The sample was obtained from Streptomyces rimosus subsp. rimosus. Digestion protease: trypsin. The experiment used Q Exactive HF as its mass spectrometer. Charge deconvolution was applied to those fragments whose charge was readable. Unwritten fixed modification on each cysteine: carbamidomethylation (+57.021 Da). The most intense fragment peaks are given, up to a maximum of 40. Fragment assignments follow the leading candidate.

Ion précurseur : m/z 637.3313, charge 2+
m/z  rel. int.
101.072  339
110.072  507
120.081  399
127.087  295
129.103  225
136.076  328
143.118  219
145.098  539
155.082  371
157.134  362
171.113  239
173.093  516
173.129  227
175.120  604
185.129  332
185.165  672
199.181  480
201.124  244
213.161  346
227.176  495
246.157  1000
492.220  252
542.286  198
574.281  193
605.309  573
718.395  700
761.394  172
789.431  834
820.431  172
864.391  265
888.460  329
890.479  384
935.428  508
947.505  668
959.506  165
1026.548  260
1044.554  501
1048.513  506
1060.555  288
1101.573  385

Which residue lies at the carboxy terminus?
Arginine, written R.

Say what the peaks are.
175.120 (y1 +R) | 246.157 (y2 +A) | 492.220 (y4 +MD) | 605.309 (y5 +L) | 718.395 (y6 +L) | 789.431 (y7 +A) | 890.479 (y8 +T) | 947.505 (y9 +G) | 1044.554 (y10 +P) | 1101.573 (y11 +G) | 173.093 (b2 +TA) | 1026.548 (y10-H2O) | 542.286 (y11-H2O(2+)) | 155.082 (b2-H2O) | 145.098 (a2) | 157.134 (internal AL-CO) | 185.129 (internal AL) | 199.181 (internal LL-CO) | 227.176 (internal LL)

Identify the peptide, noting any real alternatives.
TAGPGTALLMDAR (prob. 99%)

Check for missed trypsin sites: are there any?
Missed sites: 0.

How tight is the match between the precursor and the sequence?
Error in ppm: -1.2 (calculated m/z 637.3321).